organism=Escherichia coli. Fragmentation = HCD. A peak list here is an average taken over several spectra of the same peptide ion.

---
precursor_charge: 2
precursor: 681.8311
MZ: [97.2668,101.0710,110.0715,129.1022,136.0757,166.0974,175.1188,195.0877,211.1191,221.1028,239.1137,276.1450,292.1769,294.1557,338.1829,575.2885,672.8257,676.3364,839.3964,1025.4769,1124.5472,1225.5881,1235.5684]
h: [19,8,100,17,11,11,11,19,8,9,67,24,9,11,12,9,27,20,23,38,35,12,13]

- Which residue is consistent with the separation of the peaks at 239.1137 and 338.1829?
  The spacing of 99.0692 matches valine (V), whose residue mass is 99.0684.

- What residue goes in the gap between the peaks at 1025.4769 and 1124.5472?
  Difference 99.0703, in line with valine (V) (residue mass 99.0684).

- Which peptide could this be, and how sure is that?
  HTVWYTASNAGR - 99%

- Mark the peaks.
  y1 = 175.1188, y6 = 575.2885, y7 = 676.3364, y8 = 839.3964, y9 = 1025.4769, y10 = 1124.5472, y11 = 1225.5881, b2 = 239.1137, b3 = 338.1829, b2-H2O = 221.1028, a2 = 211.1191, precursor-H2O++ = 672.8257, immonium H = 110.0715, immonium Y = 136.0757